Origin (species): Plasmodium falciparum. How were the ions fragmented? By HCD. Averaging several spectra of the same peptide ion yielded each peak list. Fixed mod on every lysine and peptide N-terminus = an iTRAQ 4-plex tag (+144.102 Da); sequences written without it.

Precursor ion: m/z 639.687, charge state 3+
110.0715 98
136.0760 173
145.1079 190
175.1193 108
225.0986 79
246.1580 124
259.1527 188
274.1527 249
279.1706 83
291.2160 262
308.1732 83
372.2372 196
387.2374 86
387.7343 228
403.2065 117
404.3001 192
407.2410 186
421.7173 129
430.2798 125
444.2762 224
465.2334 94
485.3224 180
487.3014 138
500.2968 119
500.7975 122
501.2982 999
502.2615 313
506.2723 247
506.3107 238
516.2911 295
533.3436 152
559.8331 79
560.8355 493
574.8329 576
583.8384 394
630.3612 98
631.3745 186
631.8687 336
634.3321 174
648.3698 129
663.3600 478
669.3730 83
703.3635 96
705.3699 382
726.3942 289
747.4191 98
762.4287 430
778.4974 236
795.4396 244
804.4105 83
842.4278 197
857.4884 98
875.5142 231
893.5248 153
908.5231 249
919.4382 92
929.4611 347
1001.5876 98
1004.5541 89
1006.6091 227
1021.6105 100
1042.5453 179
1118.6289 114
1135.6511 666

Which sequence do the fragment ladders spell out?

The precursor sits at m/z 639.687 with charge 3+, so the neutral mass is 1916.039 Da.

For the y series, read from the C-terminus and start from water plus a proton (19.018):
y1 175.1193: +156.1015 = R
y(n) 506.2723: +331.1530 = an unresolved gap
y(n) 634.3321: +128.0598 = Q
y(n) 705.3699: +71.0378 = A
y(n) 842.4278: +137.0579 = H
y(n) 929.4611: +87.0333 = S
y(n) 1042.5453: +113.0842 = L/I
From the final y ion to the full peptide (MH+): 874.50 = an unresolved gap

b series read N-terminus first; origin at a proton (1.007):
b(n) 403.2065: +402.1992 = tentatively E + E, after taking off the terminal +144.10
b(n) 516.2911: +113.0846 = L/I
b(n) 663.3600: +147.0689 = F
b(n) 762.4287: +99.0687 = V
b(n) 875.5142: +113.0855 = L/I

So far the sequence reads [402.1992]LFVLLSHAQ[331.1530]R, with masses in place of the unread parts. L is written for L/I.

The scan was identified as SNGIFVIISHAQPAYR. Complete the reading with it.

The gap of 402.1992 is (+144.10)-SNG, calculated 402.198.
The gap of 331.1530 is PAY, calculated 331.153.
Its calculated mass is 1916.039 Da, and the precursor gives 1916.039.

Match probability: 0.99
Ions assigned: b5 = 663.3600, b6 = 762.4287, y6 = 705.3699, y8 = 929.4611, b4 = 516.2911, y4 = 506.2723, b7 = 875.5142, y7 = 842.4278, tag ion = 145.1079, y9 = 1042.5453, y5 = 634.3321, imm. Y = 136.0760, y7^2 = 421.7173, b3 = 403.2065, y1 = 175.1193, imm. H = 110.0715, y8^2 = 465.2334